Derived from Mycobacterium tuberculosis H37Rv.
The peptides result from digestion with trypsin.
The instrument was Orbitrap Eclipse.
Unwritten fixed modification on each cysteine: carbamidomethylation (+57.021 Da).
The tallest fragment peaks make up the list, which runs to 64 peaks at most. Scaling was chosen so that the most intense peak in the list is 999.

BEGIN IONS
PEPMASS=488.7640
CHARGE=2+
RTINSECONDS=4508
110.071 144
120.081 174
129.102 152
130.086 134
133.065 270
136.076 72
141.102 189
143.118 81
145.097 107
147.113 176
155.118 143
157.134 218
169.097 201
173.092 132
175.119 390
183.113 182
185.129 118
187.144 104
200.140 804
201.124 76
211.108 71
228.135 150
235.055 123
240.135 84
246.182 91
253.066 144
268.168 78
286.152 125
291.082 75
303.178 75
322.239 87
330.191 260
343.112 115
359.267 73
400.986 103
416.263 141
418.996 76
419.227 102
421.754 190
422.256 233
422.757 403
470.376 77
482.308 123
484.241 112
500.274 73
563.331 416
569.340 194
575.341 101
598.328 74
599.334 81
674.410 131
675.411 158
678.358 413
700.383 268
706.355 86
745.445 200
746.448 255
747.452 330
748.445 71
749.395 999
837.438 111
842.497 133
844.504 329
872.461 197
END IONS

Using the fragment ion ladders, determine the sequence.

The 2+ precursor ion, m/z 488.7640, has neutral mass 975.513 Da.

In the y series, reading runs from the C-terminus and begins at water plus a proton (19.018):
y1 175.119: +156.101 = R
y2 303.178: +128.059 = Q
y3 416.263: +113.085 = L/I
y4 563.331: +147.068 = F
y5 678.358: +115.027 = D
y6 749.395: +71.037 = A
From the last y ion to the intact peptide (MH+): 227.13 = possibly A + R, or L/I + N, or Q + V

Together the steps give [227.13 Da]ADFLQR, with each open stretch written as its mass. L stands for leucine or isoleucine, which have the same mass.

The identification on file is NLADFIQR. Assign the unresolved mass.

Gap 227.13 -> NL (227.127)
Calculated mass 975.514 Da; observed 975.513 Da.

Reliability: confident
Peak annotations: {"175.119": "y1", "303.178": "y2", "416.263": "y3", "563.331": "y4", "678.358": "y5", "749.395": "y6", "228.135": "b2", "286.152": "y2-NH3", "211.108": "b2-NH3", "200.140": "a2", "120.081": "imm. F"}
Another precursor seems to contribute: MPAVTDLVK [z=2] - y1 147.113, y2 246.182, y3 359.267, y5 575.341, y6 674.410, y7 745.445, y8 842.497